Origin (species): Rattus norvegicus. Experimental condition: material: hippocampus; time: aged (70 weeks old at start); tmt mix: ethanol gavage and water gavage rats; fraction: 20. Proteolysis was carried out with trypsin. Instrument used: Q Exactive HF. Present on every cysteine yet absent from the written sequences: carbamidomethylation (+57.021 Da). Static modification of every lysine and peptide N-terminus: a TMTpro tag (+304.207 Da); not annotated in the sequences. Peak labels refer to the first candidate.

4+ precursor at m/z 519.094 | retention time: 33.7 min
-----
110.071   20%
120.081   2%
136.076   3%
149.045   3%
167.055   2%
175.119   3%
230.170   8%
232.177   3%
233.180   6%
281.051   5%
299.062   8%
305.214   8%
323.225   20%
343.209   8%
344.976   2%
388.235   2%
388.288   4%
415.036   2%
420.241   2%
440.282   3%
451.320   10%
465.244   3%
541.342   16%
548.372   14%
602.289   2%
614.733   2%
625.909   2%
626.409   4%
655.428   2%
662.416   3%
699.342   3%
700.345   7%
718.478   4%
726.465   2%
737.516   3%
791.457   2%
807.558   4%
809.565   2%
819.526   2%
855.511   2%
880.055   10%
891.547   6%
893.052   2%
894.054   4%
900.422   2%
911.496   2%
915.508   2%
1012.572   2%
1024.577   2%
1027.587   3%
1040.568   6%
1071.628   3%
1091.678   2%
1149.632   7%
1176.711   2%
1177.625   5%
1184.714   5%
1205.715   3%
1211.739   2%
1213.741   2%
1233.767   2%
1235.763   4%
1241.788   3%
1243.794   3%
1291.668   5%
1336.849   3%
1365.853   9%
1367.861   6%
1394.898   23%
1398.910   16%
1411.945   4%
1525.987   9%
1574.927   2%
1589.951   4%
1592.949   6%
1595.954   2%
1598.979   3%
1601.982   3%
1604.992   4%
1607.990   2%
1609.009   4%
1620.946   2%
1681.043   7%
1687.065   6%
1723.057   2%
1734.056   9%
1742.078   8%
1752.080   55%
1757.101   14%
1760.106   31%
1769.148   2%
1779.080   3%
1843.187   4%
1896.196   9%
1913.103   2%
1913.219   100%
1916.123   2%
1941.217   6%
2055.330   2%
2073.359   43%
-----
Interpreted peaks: 305.21 is tag ion, 451.32 is y1, 548.37 is y2, 662.42 is y3, 737.52 is b1, 791.46 is y4, 1336.85 is y6, 1411.95 is b4, 1525.99 is b5, 2073.36 is prec
Match: KKLENPK (confidence 90%)
Chemical formula: C70[13C]28H169N15[15N]8O23; Intensity explained: 14%; Protein match: ATP-dependent RNA helicase DHX29 (Dhx29, D3ZHW0); Species: Rattus norvegicus; Order not fixed by the main ion series: K2-L3